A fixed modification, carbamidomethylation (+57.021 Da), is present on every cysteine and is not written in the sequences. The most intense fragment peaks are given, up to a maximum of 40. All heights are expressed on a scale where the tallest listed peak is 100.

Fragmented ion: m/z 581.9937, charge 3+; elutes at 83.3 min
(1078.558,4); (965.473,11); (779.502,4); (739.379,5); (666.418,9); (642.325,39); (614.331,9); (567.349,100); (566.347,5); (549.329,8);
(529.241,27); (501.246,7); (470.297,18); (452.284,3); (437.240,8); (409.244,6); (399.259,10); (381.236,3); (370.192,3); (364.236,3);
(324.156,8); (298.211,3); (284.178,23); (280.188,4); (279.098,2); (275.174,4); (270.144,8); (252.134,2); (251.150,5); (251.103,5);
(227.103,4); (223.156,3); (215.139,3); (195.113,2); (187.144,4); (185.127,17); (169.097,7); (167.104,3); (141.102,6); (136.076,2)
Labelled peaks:
185.13  y1 +R[Label:13C(6)15N(4)]
298.21  y2 +L
399.26  y3 +T
470.30  y4 +A
567.35  y5 +P
284.18  y5++
666.42  y6 +V
779.50  y7 +I
279.10  b2 +DY
529.24  b4 +LH
642.33  b5 +L
739.38  b6 +P
370.19  b6++
965.47  b8 +PE
1078.56  b9 +I
452.28  y4-H2O
275.17  y5-H2O++
251.10  a2
501.25  a4
614.33  a5
141.10  int(PA-CO)
169.10  int(PA)
187.14  int(TL-CO)
195.11  int(PP)
215.14  int(TL)
223.16  int(LH-CO)
227.10  int(PE)
251.15  int(LH)
252.13  int(PAT-H2O)
270.14  int(PAT)
324.16  int(PPE)
364.24  int(LHL)
437.24  int(LPPE)
136.08  Y immonium
Candidate: DYLHLPPEIVPATLR[Label:13C(6)15N(4)]
How sure: 99%
Other possibilities: -
Mods: a heavy SILAC label on R15
Precursor mass error: -0.1 ppm
Matched intensity: 93%
Species: Homo sapiens

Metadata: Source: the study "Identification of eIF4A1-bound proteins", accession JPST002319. Sample origin: Homo sapiens. SILAC labelling (light naive, heavy SBP-eIF4A1); streptavidin pulldown from lysates; pulldowns pooled; LC-MS/MS on Q Exactive. Digest: trypsin. Mass spectrometer used: Q Exactive.